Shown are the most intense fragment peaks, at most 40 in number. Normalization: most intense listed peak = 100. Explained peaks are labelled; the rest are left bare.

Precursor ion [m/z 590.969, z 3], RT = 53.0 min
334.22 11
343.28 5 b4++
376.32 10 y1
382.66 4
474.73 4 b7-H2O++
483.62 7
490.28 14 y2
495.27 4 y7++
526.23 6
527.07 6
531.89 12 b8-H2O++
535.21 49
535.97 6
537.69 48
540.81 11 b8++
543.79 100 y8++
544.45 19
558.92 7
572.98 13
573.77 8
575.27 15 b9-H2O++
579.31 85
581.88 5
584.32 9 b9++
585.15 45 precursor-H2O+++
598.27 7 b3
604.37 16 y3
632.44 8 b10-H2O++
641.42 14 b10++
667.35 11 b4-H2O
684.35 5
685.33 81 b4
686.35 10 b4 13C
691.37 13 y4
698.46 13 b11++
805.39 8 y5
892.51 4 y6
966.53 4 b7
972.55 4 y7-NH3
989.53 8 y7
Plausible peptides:
#1 (tmt)-HC(cam)ASPPSNSNNK(tmt) (high)
PTMs: a TMT 6/10/11-plex tag on the N-terminus, carbamidomethylation on C2 and a TMT 6/10/11-plex tag on K12
Chemical formula: C67[13C]8H121N21[15N]2O24S
Monoisotopic mass: 1769.8885 Da
Matched intensity: 61%
Bonds covered: 9 of 11
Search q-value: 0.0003
Protein: Sterol-4-alpha-carboxylate 3-dehydrogenase, decarboxylating (Nsdhl, Q5PPL3)
Location: 92-103
Peptide ends: one end was not made by the enzyme
Order taken from the database: H1-A3

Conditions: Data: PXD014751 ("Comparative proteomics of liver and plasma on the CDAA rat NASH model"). The material is from Rattus norvegicus. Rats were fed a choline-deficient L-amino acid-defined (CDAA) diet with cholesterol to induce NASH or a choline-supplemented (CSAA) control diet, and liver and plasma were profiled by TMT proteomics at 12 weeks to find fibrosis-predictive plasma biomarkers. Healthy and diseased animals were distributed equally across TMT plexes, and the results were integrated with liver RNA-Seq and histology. The sample: strain: Han Wistar (RjHan:WI); time: 12 weeks on diet; diet: CDAA and CSAA animals mixed in one TMT plex. Proteins were cut into peptides with trypsin. How were the spectra acquired? On Orbitrap Fusion Lumos, using CID. Expect fragment mass errors of up to 0.5 m/z.